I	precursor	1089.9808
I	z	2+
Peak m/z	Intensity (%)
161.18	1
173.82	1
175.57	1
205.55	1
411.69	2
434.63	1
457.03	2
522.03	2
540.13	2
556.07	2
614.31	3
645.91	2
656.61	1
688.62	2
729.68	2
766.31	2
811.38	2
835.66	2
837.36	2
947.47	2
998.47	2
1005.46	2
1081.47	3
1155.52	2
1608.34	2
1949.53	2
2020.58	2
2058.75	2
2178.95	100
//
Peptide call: NQEAGHEAAGEEAAEASGPPEK
Assignment confidence: uncertain, 60%
Precursor neutral mass: 2177.947 Da
Peak annotations: 614.31 (y6), 766.31 (b7), 837.36 (b8), 1081.47 (parent-NH3^2), 2178.95 (parent)

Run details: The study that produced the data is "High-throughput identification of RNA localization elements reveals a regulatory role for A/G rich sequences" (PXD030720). Derived from Mus musculus. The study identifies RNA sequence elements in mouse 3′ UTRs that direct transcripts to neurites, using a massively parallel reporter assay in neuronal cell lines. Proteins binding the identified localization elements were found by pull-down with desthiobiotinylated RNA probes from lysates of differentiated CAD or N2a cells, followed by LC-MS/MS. Recorded for this sample: material: RNA pull-down eluate from differentiated neuronal cell lysate; extract: desthiobiotinylated RNA affinity purification. Protease used: trypsin. The measurements were made on Q Exactive HF. Peaks come from MaxQuant's processed lists, in which most multiply charged fragments are given as 1+.